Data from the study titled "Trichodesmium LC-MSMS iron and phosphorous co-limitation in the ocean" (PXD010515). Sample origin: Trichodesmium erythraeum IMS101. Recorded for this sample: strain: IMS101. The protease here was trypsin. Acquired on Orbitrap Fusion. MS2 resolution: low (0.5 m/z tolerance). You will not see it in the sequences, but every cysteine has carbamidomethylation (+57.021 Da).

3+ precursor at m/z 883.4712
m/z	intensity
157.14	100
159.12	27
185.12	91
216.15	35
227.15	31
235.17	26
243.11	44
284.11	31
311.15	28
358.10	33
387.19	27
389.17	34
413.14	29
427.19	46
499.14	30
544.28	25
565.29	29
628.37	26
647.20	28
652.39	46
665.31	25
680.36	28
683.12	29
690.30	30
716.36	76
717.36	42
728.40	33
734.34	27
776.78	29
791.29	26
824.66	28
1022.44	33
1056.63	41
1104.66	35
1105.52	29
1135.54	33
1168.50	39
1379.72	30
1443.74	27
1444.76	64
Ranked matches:
1. AILENSVSQYVFQ[Deamidated]LTTHPM[Oxidation]LLVK - very low, 35%
2. AILEN[Deamidated]SVSQYVFQLTTHPM[Oxidation]LLVK - very low, 10%
3. AILENSVSQ[Deamidated]YVFQLTTHPM[Oxidation]LLVK - very low, 5%
The fragments leave the site open.
Fragment matches, assuming the first:
a2 157.14
b2 185.12
b4 427.19
b6 628.37
y6 716.36
y6 isotope 717.36
y10 1168.50
y12 1444.76